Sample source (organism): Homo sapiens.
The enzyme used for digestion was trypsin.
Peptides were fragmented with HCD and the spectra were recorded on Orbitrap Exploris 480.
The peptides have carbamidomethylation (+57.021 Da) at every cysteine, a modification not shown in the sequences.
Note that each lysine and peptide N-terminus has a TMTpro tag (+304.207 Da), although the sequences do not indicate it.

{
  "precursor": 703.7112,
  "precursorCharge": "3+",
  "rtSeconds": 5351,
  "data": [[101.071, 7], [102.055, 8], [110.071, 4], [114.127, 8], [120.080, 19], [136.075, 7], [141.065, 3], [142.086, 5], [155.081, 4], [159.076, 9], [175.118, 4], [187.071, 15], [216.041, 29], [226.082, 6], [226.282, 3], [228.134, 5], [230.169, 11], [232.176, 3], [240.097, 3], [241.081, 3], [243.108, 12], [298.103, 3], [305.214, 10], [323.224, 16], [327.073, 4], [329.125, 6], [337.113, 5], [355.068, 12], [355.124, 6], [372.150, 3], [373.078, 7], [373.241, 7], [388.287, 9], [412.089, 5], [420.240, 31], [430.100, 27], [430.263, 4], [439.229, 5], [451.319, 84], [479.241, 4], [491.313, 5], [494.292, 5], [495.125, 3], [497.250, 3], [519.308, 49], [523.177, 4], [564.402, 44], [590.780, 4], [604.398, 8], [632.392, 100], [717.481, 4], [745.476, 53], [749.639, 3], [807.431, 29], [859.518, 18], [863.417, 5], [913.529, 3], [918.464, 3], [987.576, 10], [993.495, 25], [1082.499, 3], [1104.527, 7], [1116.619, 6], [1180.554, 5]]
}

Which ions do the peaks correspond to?
ion	m/z
y1 +K	451.319
y2 +I	564.402
y3 +Y[Phospho]	807.431
y5 +GE	993.495
y5++	497.250
b1 +D	420.240
b2 +V	519.308
b3 +I	632.392
b4 +I	745.476
b5 +N	859.518
b6 +Q	987.576
b7 +E	1116.619
y4-H2O	918.464
y6-H2O	1104.527
a2	491.313
a3	604.398
a4	717.481
int EG-CO	159.076
int EG	187.071
int IN	228.134
int NQ	243.108
int EY[Phospho]-H2O	355.068
int NQE	372.150
int EY[Phospho]	373.078
int GEY[Phospho]-H2O	412.089
int GEY[Phospho]	430.100
imm. Q	101.071
imm. E	102.055
imm. Y	136.075
imm. Y(ph)	216.041
tag ion	305.214

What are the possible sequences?
DVIINQEGEY[Phospho]IK
Confidence in the match: almost certain
Other contenders: n/a

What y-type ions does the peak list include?
y1, y2, y3 and y5.